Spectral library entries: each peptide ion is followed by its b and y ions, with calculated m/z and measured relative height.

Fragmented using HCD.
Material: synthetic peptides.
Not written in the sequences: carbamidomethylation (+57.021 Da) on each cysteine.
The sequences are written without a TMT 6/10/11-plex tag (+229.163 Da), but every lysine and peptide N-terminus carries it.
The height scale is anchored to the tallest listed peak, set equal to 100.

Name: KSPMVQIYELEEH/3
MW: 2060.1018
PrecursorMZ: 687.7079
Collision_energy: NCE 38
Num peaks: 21
156.08 69 y1
285.12 9 y2
294.22 2 b1++
337.73 6 b2++
386.26 1 b3++
414.16 3 y3
451.78 23 b4++
501.31 26 b5++
527.25 3 y4
565.34 100 b6++
587.43 5 b1
621.89 44 b7++
674.46 4 b2
703.42 16 b8++
767.94 19 b9++
819.35 1 y6
824.48 2 b10++
902.55 4 b4
1001.62 5 b5
1129.68 5 b6
1242.76 2 b7

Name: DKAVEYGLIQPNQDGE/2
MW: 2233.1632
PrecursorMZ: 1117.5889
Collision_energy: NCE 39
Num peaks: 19
148.06 14 y1
205.08 14 y2
320.11 6 y3
345.20 43 b1
448.17 17 y4
562.21 9 y5
659.26 31 y6
667.89 100 b8++
702.46 51 b2
724.43 17 b9++
773.49 69 b3
788.46 9 b10++
872.56 49 b4
1001.60 66 b5
1164.67 29 b6
1221.69 77 b7
1334.77 40 b8
1447.86 11 b9
1575.91 6 b10

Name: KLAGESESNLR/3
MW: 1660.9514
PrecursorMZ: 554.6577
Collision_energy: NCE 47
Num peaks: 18
175.12 100 y1
288.20 11 y2
294.22 52 b1++
350.76 29 b2++
386.28 30 b3++
402.25 11 y3
414.79 25 b4++
479.31 66 b5++
489.28 51 y4
522.83 40 b6++
587.35 42 b7++
587.43 9 b1
630.86 26 b8++
705.35 31 y6
744.43 10 b10++
891.42 27 y8
962.45 24 y9
1075.54 25 y10

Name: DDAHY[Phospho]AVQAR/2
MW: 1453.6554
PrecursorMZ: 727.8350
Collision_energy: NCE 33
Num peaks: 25
175.12 44 y1
246.16 23 y2
345.20 42 b1
374.21 20 y3
456.18 8 b5++
460.22 100 b2
473.28 7 y4
491.70 18 b6++
498.23 3 y8++
531.26 20 b3
541.23 17 b7++
544.32 10 y5
555.74 3 y9++
605.26 28 b8++
640.78 10 b9++
668.32 20 b4
787.35 9 y6
911.35 10 b5
924.41 13 y7
982.39 10 b6
995.45 62 y8
1081.46 10 b7
1110.47 24 y9
1209.51 13 b8
1280.55 13 b9

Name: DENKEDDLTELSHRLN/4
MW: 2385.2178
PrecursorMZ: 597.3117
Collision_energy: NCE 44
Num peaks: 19
133.06 5 y1
270.16 2 y4++
313.67 2 y5++
345.20 26 b1
402.25 4 y3
473.27 21 b4++
474.24 12 b2
537.80 9 b5++
539.30 9 y4
588.28 6 b3
595.31 30 b6++
626.34 20 y5
652.82 100 b7++
709.36 7 b8++
739.42 10 y6
759.89 2 b9++
824.41 2 b10++
868.46 4 y7
969.51 2 y8

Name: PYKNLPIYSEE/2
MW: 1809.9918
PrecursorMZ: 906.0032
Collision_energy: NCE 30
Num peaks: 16
277.10 5 y2
364.14 2 y3
490.29 2 b2
527.20 7 y4
537.84 73 b5++
586.37 13 b6++
642.91 100 b7++
724.44 72 b8++
737.34 22 y6
767.96 43 b9++
832.48 59 b10++
847.54 5 b3
850.42 4 y7
961.59 12 b4
1074.67 25 b5
1284.81 5 b7

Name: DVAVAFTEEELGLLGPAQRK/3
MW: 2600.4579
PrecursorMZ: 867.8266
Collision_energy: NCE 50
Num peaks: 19
345.20 95 b1
376.28 21 y1
414.77 1 y5++
443.28 9 y6++
444.27 56 b2
515.30 100 b3
532.38 2 y2
614.37 75 b4
685.41 65 b5
828.53 3 y5
832.48 17 b6
885.55 9 y6
933.52 5 b7
998.63 5 y7
1062.57 3 b8
1111.71 2 y8
1168.74 4 y9
1191.61 2 b9
1281.82 1 y10

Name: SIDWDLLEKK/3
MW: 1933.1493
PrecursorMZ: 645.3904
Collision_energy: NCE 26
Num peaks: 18
317.20 5 b1
367.27 19 y2++
376.28 7 y1
430.29 4 b2
431.79 6 y3++
488.33 6 y4++
544.88 100 y5++
545.31 28 b3
602.39 5 y6++
695.43 72 y7++
733.53 3 y2
752.94 10 y8++
779.95 10 b9++
809.48 9 y9++
846.42 45 b5
959.50 6 b6
975.66 2 y4
1201.63 5 b8

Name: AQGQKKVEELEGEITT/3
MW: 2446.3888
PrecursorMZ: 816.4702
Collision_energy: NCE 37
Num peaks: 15
120.07 21 y1
221.11 45 y2
301.21 16 b1
429.27 13 b2
486.31 11 b5++
614.35 5 b4
664.93 18 b6++
714.47 18 b7++
778.99 26 b8++
843.51 50 b9++
900.05 24 b10++
964.57 34 b11++
993.09 42 b12++
1057.61 100 b13++
1114.15 8 b14++

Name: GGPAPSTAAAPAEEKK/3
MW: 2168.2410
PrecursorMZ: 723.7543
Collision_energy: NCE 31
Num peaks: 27
287.19 6 b1
344.21 10 b2
367.27 14 y2++
376.28 9 y1
431.79 15 y3++
496.31 6 y4++
512.30 41 b4
580.36 100 y6++
615.88 29 y7++
651.40 15 y8++
686.91 7 y9++
696.39 5 b6
733.53 4 y2
737.44 4 y10++
797.44 5 b7
829.48 28 y12++
862.58 4 y3
868.47 5 b8
897.49 6 b15++
913.52 8 y14++
939.51 14 b9
942.04 4 y15++
991.62 3 y4
1010.55 22 b10
1062.66 3 y5
1159.71 28 y6
1230.75 4 y7

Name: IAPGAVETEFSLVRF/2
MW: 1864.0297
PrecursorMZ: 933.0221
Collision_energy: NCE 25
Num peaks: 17
322.19 5 y2
343.25 50 b1
414.29 100 b2
421.26 3 y3
639.40 5 b5
726.38 7 y13++
738.47 5 b6
761.90 13 y14++
768.44 11 y6
850.48 27 b14++
867.51 11 b7
998.53 10 y8
1097.60 9 b9
1127.57 5 y9
1226.64 3 y10
1451.75 44 y13
1522.79 19 y14

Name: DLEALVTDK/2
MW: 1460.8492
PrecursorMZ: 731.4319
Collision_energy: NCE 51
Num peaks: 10
345.20 100 b1
376.28 20 y1
458.28 27 b2
491.30 3 y2
559.34 23 y8++
587.32 68 b3
592.35 3 y3
658.36 27 b4
691.42 1 y4
771.45 4 b5